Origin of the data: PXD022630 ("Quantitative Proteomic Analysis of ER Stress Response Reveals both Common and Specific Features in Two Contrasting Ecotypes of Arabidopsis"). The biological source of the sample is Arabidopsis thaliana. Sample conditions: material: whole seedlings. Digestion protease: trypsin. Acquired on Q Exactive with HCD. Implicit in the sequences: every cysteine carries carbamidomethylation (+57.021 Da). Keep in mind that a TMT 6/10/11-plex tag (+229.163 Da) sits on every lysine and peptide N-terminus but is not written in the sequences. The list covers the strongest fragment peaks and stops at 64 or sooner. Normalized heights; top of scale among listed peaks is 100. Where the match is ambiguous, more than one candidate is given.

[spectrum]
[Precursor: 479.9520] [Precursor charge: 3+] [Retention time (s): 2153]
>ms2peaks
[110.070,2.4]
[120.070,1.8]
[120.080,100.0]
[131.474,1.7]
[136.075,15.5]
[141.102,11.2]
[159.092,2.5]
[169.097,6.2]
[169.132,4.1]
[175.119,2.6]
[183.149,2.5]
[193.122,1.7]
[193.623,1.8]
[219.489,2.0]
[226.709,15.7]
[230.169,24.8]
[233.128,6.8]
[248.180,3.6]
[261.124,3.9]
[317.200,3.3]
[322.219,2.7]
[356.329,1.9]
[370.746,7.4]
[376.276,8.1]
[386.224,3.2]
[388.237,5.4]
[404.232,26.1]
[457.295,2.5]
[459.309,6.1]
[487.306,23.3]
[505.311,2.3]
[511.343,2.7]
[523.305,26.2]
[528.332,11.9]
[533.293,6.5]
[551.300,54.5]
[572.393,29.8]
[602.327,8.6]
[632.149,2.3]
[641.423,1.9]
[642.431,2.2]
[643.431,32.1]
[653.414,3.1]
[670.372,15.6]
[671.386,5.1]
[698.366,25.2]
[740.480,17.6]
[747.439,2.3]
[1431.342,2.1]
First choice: SSFFPALT(-18.01)K, probable
Calculated mass: 1436.8433 Da
Mass error: -6.4 ppm
Explained intensity: 75%
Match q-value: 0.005
Precursor neutral mass: 1436.834 Da
Annotated peaks:
* 376.276 = y1
* 459.309 = y2
* 572.393 = y3
* 643.431 = y4
* 322.219 = y4 2+
* 740.480 = y5
* 370.746 = y5 2+
* 317.200 = b1
* 404.232 = b2
* 551.300 = b3
* 698.366 = b4
* 386.224 = b2-H2O
* 533.293 = b3-H2O
* 523.305 = a3
* 670.372 = a4
* 141.102 = internal-PA-CO
* 169.097 = internal-PA
* 120.080 = imm(F)
* 230.169 = cleaved tag
* 671.386 = a4 isotope